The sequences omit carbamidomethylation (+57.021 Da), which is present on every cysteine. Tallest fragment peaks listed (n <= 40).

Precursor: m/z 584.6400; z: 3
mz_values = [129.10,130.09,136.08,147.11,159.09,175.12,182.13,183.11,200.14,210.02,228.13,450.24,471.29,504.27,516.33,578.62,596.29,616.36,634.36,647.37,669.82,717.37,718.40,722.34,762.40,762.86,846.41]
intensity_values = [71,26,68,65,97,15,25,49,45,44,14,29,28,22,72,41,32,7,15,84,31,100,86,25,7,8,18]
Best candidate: RIVFMASTEGGVDIEK (90%)
Elemental formula: C76H126N20O25S
Monoisotopic mass: 1750.8924 Da
Matched intensity: 49%
Bond coverage: 7 of 15
Observed mass: 1750.898 Da
Stretches of unproven order: R1-F4, S7-T8, G10-V12, D13-E15
Fragment ions:
- y1-18, 129.10
- y1-17, 130.09
- y1, 147.11
- y4, 504.27
- b4, 516.33
- b5, 647.37
- y7, 717.37
- b6, 718.40
- y8, 846.41

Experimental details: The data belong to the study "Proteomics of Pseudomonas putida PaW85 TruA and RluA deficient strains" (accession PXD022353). Derived from Pseudomonas putida KT2440. Experimental condition: strain: PaW85 (KT2440 isogenic); material: whole cells; genotype: rluA deletion; medium: M9 glucose + casamino acids; time: mid-log phase. Protease: trypsin. Source instrument: LTQ Orbitrap XL.